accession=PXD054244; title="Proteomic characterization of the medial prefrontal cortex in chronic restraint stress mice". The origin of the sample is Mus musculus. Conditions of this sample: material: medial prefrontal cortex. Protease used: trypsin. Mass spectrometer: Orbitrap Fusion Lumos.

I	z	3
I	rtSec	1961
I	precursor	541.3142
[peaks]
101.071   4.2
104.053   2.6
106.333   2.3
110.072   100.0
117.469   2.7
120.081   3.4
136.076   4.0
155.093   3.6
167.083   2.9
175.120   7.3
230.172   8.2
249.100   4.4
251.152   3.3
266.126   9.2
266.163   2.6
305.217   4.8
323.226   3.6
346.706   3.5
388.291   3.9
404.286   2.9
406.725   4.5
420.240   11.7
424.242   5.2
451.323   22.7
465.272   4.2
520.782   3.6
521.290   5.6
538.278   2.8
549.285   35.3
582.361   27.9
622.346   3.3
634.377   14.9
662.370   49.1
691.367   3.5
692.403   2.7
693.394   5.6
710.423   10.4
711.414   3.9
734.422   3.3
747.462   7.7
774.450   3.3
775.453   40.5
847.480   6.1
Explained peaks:
mz,ion
451.323,y1
582.361,y2
710.423,y3
847.480,y4
424.242,y4++
420.240,b1
549.285,b2
662.370,b3
775.453,b4
693.394,y3-NH3
521.290,a2
634.377,a3
747.462,a4
251.152,internal-LH
266.126,internal-HQ
101.071,imm(Q)
104.053,imm(M)
110.072,imm(H)
305.217,intact tag
Peptide candidates:
- (tmtpro)-DELLHQMK(tmtpro) (prob. 0.99)
Mass error: +3.3 ppm
Matched intensity: 80%
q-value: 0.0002
Protein's organism: Mus musculus
Order not shown by the fragments: none